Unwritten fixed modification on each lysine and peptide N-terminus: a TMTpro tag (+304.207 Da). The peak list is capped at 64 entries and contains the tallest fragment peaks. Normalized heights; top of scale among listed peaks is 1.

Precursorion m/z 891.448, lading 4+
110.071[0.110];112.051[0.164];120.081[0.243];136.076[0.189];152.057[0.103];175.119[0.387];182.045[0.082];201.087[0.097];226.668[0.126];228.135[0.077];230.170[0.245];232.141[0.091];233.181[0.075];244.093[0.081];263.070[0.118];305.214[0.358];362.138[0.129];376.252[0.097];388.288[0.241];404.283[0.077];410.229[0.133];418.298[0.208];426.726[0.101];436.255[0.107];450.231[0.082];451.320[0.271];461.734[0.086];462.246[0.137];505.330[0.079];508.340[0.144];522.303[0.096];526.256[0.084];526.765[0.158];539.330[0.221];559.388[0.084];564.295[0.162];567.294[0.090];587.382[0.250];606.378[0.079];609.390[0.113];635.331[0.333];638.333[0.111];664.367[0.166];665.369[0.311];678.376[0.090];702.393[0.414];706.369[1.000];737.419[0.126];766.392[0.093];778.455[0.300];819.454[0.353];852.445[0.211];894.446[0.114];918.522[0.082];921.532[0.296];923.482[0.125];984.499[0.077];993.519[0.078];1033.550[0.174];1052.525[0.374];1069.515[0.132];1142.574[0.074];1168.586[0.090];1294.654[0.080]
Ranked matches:
1. SGDAAIVDM[+15.9949]VPGKPMCVESFSDYPPLGR (75%)
2. SGDAAIVDMVPGKPM[+15.9949]CVESFSDYPPLGR (15%)
Localization is not certain.
Observed mass: 3561.763 Da
Marked peaks (best match): 120.081: imm F; 136.076: imm Y; 175.119: y1; 232.141: y2; 244.093: int(GDA); 305.214: intact tag; 362.138: int(VDM[+15.9949]); 522.303: y5-NH3; 539.330: y5; 564.295: b3; 587.382: int(PGK); 635.331: b4; 678.376: a5; 702.393: y6; 706.369: b5; 819.454: b6; 918.522: b7; 1033.550: b8; 1142.574: y18^2

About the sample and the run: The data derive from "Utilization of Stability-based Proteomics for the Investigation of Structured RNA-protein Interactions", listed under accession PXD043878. This sample is of Homo sapiens origin. Recorded for this sample: strain: LNCaP; material: nuclear lysate. Digested with trypsin. How were the spectra acquired? On Orbitrap Exploris 480, using HCD.